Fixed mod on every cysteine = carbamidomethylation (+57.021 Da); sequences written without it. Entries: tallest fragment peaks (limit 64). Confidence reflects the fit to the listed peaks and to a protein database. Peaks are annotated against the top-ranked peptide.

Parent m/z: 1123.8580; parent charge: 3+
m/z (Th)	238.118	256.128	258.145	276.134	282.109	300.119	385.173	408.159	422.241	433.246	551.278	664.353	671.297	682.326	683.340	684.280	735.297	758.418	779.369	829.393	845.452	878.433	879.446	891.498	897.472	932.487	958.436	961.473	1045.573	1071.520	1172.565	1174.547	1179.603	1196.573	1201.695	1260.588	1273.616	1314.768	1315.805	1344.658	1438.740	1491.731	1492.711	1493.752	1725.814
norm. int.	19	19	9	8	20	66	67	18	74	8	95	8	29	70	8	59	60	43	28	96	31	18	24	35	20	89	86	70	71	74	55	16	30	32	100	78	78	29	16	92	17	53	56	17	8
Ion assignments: y3 +FQK 422.241, y4 +E 551.278, y5 +M 682.326, y6 +F 829.393, y7 +E 958.436, y8 +L 1071.520, y9 +T 1172.565, y10 +T 1273.616, y11 +A 1344.658, y12 +F 1491.731, y14 +SF 1725.814, b8 961.473, b11 +PSD 1260.588, y2-NH3 258.145, b8-CH4SO 897.472, internal PSA-H2O 238.118, internal PSA 256.128, internal FQ 276.134, internal PSD-H2O 282.109, internal PSD 300.119, internal PSAE 385.173, internal EFM 408.159
Putative IDs:
#1 LIKNEESM[Oxidation]PSDPSAESFFATTLEFMEFQK | 0.90
Formula: C150H225N33O51S2; Error: +1.6 ppm; Intensity explained: 59%; Backbone bonds with an ion: 13 of 28; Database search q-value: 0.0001; Order not shown by the fragments: L1-M8, P9-D11, P12-E15, S16-F17, F27-K29

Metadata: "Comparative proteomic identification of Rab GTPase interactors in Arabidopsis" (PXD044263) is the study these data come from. Sample species: Arabidopsis thaliana. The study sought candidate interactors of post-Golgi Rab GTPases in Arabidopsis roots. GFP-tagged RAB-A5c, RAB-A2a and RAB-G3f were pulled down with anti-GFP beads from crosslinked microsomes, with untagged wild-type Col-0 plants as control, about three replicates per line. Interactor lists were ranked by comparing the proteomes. Experimental condition: strain: Col-0; material: roots; treatment: naphthyl acetic acid; dose: 5 µM; time: 3 days after treatment (17 days growth); medium: 0.3x Murashige and Skoog, 1% sucrose, liquid; extract: anti-GFP co-immunoprecipitation of crosslinked microsomes. The proteins were cleaved with trypsin. Measurements were performed with Q Exactive as the instrument.